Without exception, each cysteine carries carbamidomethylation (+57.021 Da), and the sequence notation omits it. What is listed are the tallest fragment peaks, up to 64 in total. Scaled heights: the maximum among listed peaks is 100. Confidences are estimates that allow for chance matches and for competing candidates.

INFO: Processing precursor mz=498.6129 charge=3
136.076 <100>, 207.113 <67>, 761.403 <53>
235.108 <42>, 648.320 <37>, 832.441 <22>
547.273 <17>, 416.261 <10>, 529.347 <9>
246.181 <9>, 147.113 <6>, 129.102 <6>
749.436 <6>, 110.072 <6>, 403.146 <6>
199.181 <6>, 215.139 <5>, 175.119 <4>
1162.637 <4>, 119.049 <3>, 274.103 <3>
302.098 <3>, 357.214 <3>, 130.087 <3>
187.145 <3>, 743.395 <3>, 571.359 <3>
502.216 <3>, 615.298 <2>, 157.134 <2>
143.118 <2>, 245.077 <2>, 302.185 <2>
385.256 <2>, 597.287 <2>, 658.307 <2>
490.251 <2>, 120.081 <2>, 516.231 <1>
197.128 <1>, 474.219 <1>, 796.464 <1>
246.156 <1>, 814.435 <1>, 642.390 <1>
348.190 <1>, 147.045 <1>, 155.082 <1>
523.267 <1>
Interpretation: YALKRTLNNLCK
Confidence: 90%
Monoisotopic mass: 1492.8184 Da
Share of listed intensity explained: 69%
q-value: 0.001
Taxon: Mus musculus
Measured neutral mass: 1492.817 Da
Order not shown by the fragments: Y1-A2, K4-T6, N8-C11
Peak assignments: y1 147.113, y5 648.320, y6 761.403, b2 235.108, b3 348.190, y1-H2O 129.102, y1-NH3 130.087, a2 207.113, internal TL-CO 187.145, internal TL-H2O 197.128, internal TL 215.139, Imm-Y 136.076

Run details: The sample is from Mus musculus. The sample: strain: NOD; material: pancreatic islets. Digestion protease: trypsin. Spectra were acquired on timsTOF. Charge deconvolution was applied to those fragments whose charge was readable.